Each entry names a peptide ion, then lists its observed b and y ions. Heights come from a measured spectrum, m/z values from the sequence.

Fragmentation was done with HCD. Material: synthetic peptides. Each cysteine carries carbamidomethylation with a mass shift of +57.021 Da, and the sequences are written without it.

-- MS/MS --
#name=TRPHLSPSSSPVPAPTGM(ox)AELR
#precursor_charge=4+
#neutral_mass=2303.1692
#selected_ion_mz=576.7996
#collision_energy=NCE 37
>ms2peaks
175.119	55 [y1]
258.156	26 [b2]
288.203	32 [y2]
303.180	11 [b5^2]
346.696	22 [b6^2]
395.222	11 [b7^2]
438.738	30 [b8^2]
445.724	100 [y8^2]
481.242	11 [y9^2]
482.254	29 [b9^2]
492.268	29 [b4]
525.770	52 [b10^2]
529.769	11 [y10^2]
574.296	21 [b11^2]
605.352	32 [b5]
623.831	14 [b12^2]
692.384	68 [b6]
756.402	13 [b15^2]
793.387	35 [y7]
876.469	16 [b8]
890.440	65 [y8]
1050.533	29 [b10]
1058.530	24 [y10]

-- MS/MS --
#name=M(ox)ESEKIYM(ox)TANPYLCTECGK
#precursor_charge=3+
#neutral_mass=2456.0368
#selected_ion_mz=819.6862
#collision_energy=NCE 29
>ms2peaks
147.113	11 [y1]
204.134	4 [y2]
277.085	18 [b2]
364.117	4 [b3]
364.165	14 [y3]
522.722	9 [b8^2]
564.247	95 [y9^2]
573.246	17 [b9^2]
594.255	16 [y5]
608.765	9 [b10^2]
621.268	13 [y10^2]
656.787	4 [y11^2]
665.786	16 [b11^2]
714.313	6 [b12^2]
734.339	9 [b6]
754.286	45 [y6]
867.370	47 [y7]
897.402	5 [b7]
1030.433	18 [y8]
1127.486	100 [y9]
1216.522	5 [b10]
1241.529	35 [y10]
1312.566	8 [y11]
1330.565	14 [b11]

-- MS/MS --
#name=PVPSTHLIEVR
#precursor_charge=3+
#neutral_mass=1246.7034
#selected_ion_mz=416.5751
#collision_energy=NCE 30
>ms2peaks
175.119	16 [y1]
197.128	37 [b2]
274.187	52 [y2]
310.164	3 [b6^2]
383.732	35 [y6^2]
403.230	16 [y3]
434.256	25 [y7^2]
477.772	31 [y8^2]
516.314	58 [y4]
526.298	100 [y9^2]
575.833	5 [y10^2]
619.320	1 [b6]
629.398	65 [y5]
766.457	33 [y6]
867.505	19 [y7]
954.537	25 [y8]